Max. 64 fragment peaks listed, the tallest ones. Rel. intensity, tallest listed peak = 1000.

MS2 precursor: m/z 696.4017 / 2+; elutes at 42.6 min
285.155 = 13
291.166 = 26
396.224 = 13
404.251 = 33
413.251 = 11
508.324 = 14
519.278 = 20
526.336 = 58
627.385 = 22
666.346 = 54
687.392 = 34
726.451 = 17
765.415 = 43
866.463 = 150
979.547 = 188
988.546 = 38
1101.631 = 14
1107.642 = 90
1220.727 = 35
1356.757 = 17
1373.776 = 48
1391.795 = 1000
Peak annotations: 291.166: y3; 404.251: y4; 519.278: y5; 666.346: y6; 765.415: y7; 866.463: y8; 979.547: y9; 1107.642: y10; 1220.727: y11; 285.155: b3; 413.251: b4; 526.336: b5; 627.385: b6; 726.451: b7; 988.546: b9; 1101.631: b10; 396.224: b4-17; 508.324: b5-18; 687.392: p-18^2; 1391.795: p
Candidate: GNLKLTVFDISGK
Match confidence: 99%
Modified residues: none
Molecular formula: C63H106N16O19
Error: +4.9 ppm
Matched intensity: 97%
Bond coverage: 9 of 12
Protein: T9SS C-terminal target domain-containing protein (D1632_00030, A0A3M7LGI3)
Residues: 327-339
Neutral mass: 1390.789 Da
Stretches of unproven order: G1-N2, S11-K13

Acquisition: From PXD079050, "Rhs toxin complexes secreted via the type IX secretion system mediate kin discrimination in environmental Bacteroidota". Source organism: Chryseobacterium nematophagum. Sample details: material: culture supernatant (secreted proteins); genotype: wild type; time: overnight culture; extract: TCA precipitation. Peptides were produced with trypsin as the protease. The instrument used was timsTOF HT.